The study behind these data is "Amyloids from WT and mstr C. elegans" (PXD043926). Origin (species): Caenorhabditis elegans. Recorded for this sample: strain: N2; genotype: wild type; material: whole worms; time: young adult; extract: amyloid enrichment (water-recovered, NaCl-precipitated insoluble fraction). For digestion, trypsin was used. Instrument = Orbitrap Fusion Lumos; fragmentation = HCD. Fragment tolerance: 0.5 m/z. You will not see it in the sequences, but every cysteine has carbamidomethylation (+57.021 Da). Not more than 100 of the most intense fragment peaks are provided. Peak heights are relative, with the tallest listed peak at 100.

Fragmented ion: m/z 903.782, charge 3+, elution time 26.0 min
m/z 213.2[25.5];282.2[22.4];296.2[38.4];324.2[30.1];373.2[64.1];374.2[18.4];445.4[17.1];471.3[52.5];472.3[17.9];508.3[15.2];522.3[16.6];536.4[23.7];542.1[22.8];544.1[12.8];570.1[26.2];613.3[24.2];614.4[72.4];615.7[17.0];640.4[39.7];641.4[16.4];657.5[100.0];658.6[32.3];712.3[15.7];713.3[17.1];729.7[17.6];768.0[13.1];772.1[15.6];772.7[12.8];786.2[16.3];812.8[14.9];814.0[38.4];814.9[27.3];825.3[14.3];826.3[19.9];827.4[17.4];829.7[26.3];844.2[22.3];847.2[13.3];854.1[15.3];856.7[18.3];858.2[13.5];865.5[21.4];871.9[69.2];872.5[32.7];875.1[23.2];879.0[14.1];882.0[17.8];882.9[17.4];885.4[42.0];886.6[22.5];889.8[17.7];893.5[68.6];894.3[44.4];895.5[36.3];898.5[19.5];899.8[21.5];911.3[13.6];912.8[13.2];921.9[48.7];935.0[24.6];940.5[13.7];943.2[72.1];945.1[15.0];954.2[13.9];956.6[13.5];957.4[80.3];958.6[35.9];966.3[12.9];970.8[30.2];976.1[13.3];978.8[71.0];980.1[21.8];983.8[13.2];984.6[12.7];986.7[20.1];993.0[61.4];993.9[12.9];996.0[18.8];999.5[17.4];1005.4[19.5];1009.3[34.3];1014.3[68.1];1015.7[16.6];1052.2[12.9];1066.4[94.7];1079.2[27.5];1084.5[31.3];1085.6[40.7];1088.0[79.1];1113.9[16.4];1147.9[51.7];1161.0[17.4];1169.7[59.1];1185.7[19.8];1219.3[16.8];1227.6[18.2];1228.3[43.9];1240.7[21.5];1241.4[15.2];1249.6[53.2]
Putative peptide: no peptide assigned
Measured neutral mass: 2708.324 Da